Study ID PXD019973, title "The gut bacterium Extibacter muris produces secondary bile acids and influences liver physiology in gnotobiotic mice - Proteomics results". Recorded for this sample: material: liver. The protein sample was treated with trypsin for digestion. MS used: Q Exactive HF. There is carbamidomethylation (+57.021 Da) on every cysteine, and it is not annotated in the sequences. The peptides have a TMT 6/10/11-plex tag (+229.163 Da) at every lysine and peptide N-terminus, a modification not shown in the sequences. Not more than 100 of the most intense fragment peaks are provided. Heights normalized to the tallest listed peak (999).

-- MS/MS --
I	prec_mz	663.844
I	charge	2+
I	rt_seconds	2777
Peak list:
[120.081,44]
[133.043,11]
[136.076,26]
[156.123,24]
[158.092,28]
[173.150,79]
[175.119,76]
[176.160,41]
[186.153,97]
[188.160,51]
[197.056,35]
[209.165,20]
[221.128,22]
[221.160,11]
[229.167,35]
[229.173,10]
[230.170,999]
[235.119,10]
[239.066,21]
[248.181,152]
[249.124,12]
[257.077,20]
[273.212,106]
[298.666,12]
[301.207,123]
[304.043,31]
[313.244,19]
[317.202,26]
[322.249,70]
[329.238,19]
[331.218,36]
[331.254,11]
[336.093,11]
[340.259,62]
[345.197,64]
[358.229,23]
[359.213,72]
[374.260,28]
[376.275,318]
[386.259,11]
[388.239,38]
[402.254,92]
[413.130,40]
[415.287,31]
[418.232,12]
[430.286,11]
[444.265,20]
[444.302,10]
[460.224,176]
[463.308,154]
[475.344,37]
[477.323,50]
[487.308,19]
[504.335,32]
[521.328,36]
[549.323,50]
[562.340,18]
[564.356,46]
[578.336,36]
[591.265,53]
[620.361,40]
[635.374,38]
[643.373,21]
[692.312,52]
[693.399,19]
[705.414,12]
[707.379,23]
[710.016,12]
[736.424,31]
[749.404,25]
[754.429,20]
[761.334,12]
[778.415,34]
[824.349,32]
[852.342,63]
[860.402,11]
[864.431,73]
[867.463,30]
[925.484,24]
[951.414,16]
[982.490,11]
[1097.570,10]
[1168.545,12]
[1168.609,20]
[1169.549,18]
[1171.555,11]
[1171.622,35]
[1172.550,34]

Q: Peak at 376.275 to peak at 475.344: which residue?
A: A gap of 99.069 fits valine (V), residue mass 99.068.

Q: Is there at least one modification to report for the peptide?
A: No modifications to list.

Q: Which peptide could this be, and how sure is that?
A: DDMTCVK
Conf.: high

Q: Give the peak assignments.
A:
376.275  y1
475.344  y2
635.374  y3
736.424  y4
867.463  y5
982.490  y6
345.197  b1
460.224  b2
591.265  b3
692.312  b4
852.342  b5
951.414  b6
317.202  a1
824.349  a5
133.043  immonium C(cam)
230.170  intact tag

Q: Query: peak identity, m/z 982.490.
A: That peak, m/z 982.490, is y6: the last 6 residues (DMTCVK), charge 1+.

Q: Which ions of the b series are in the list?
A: b1, b2, b3, b4, b5 and b6.

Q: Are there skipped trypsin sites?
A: None.